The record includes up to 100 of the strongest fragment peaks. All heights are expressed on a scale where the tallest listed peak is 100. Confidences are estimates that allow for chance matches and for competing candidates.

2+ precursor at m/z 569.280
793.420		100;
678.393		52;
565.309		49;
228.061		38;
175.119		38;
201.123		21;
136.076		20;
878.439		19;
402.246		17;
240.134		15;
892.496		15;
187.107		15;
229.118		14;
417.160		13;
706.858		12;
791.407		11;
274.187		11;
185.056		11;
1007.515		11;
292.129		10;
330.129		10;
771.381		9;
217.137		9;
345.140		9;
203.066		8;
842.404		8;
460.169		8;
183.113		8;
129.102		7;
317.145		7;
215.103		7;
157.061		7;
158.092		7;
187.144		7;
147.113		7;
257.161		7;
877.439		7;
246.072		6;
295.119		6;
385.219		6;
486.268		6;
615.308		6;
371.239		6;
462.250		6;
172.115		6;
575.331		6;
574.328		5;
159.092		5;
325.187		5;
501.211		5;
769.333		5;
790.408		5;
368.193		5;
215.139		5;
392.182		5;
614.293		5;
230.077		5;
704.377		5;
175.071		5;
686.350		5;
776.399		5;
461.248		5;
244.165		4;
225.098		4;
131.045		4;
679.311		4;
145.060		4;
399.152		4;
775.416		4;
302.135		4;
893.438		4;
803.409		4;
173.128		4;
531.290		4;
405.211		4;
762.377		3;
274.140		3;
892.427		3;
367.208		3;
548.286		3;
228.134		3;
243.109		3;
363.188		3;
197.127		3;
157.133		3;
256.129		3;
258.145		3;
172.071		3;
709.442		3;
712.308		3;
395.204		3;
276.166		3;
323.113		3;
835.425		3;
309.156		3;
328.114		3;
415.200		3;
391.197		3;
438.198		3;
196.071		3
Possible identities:
1) (carb)-SDVDLYQVR (prob. 99%)
Chemical formula: C48H76N14O18
Intensity explained: 58%
From protein: 26S proteasome non-ATPase regulatory subunit 9 (PSMD9, O00233)
Organism: Homo sapiens
Measured neutral mass: 1136.545 Da
Fragment ions:
175.119	y1
274.187	y2
402.246	y3
565.309	y4
678.393	y5
793.420	y6
892.496	y7
1007.515	y8
131.045	b1
246.072	b2
345.140	b3
460.169	b4
158.092	y1-17
257.161	y2-17
385.219	y3-17
548.286	y4-17
775.416	y6-18
776.399	y6-17
228.061	b2-18
317.145	a3
187.107	internal DV-28
201.123	internal DL-28
215.103	internal DV
228.134	internal QV
229.118	internal DL
292.129	internal YQ
330.129	internal DVD
391.197	internal YQV
392.182	internal DLY
405.211	internal LYQ
136.076	immonium Y

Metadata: Taxon: Homo sapiens. Sample conditions: clinical group: histologically normal; time: adult; material: monocytes; extract: basic reversed-phase peptide fractionation; method: basic reversed-phase fractionation, LTQ Orbitrap Elite; fraction: 25. The digestion used trypsin. Tandem mass spectra were obtained by HCD.